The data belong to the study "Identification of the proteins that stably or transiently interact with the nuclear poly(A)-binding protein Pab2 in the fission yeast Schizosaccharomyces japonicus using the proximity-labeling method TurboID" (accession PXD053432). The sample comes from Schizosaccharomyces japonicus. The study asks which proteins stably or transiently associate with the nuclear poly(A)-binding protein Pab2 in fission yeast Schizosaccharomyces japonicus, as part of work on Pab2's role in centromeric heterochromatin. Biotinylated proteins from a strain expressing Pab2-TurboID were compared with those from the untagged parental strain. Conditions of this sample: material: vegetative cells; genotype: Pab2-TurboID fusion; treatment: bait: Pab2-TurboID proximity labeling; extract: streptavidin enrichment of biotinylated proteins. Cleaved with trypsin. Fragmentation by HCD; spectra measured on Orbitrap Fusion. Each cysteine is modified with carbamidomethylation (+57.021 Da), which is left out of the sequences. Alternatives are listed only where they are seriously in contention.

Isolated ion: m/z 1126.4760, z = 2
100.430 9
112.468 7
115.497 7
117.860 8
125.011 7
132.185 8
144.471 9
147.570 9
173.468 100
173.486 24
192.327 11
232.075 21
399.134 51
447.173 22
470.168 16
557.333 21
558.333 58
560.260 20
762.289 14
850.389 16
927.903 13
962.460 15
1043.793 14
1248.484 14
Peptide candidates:
#1 TTEDLTSQQTHTFYEACGY: high, 90%
Modifications: only the fixed ones | Molecular formula: C96H138N24O37S | Explained intensity: 27% | Bonds covered: 6 of 18 | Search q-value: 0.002 | From protein: Nuclear export receptor Crm1 (crm1, B6K0G5) | Position in protein: 622-640 | Termini: one end was not made by the enzyme | Residues whose order the peaks leave open: T1-D4, T6-Q9, T10-F13, Y14-E15, C17-Y19
Interpreted peaks: {"399.13": "y(3)", "447.17": "b(4)", "470.17": "y(4)", "560.26": "b(5)", "762.29": "y(6)", "1248.48": "y(10)"}